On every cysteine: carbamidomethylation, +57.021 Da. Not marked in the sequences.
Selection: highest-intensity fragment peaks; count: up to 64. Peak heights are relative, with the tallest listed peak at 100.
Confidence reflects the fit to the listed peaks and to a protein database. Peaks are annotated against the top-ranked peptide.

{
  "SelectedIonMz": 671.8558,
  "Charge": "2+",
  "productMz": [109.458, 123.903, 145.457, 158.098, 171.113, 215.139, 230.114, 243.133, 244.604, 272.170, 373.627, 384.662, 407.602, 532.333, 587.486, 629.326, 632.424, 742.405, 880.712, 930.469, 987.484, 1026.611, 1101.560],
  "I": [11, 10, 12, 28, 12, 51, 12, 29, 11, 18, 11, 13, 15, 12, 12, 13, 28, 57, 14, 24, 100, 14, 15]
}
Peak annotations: 272.170 = y2; 629.326 = y5; 742.405 = y6; 930.469 = y8; 987.484 = y9; 243.133 = b2; 215.139 = a2; 171.113 = internal-IG
Ranked matches: {"EIIGGMLDIEPR": "confident"}
Mods: none; Chemical formula: C58H99N15O19S; Matched intensity: 58%; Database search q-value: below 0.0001; Protein match: CWF19-like protein 2 (CWF19L2, Q2TBE0); Residues: 848-859; Neutral mass: 1341.697 Da; Order not fixed by the main ion series: E1-I2, G5-M6, D8-E10, P11-R12

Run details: The biological material was derived from Homo sapiens. Recorded for this sample: strain: HEK293; material: nuclear extract; extract: biotinylated RNA oligonucleotide pull-down. Protease used: trypsin. MS used: Q Exactive. Processing: isotope clusters collapsed and converted to charge 1; other peaks left as measured.